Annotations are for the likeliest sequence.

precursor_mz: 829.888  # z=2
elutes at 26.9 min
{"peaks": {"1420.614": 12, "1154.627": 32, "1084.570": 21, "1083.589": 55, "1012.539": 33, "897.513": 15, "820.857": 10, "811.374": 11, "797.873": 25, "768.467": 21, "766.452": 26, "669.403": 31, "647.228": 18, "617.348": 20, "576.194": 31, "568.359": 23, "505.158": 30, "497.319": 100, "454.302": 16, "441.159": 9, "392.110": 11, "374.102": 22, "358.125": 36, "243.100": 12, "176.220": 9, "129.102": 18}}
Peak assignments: y4+ = 497.32 | y5+ = 568.36 | y6+ = 669.40 | y7+ = 768.47 | y8+ = 897.51 | y9+ = 1012.54 | y10+ = 1083.59 | y11+ = 1154.63 | b2+ = 243.10 | b3+ = 358.13 | b4+ = 505.16 | b5+ = 576.19 | b6+ = 647.23 | y1-H2O+ = 129.10 | b4-CH4SO+ = 441.16 | internal EDM(ox)-H2O = 374.10 | internal EDM(ox) = 392.11
Proposed peptide: (ac)-AEDM(ox)AADEVTAPPRK (99%)
Modifications: acetylation on the N-terminus and oxidation on M4
Calculated monoisotopic mass: 1657.7618 Da
Bonds covered: 10 of 14
Residues the ladder does not order: A1-E2, P12-K15

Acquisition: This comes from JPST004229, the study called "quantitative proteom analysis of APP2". The sample was prepared from Arabidopsis thaliana. The digestion used trypsin. Note that the data were acquired on Orbitrap Exploris 480 with HCD fragmentation.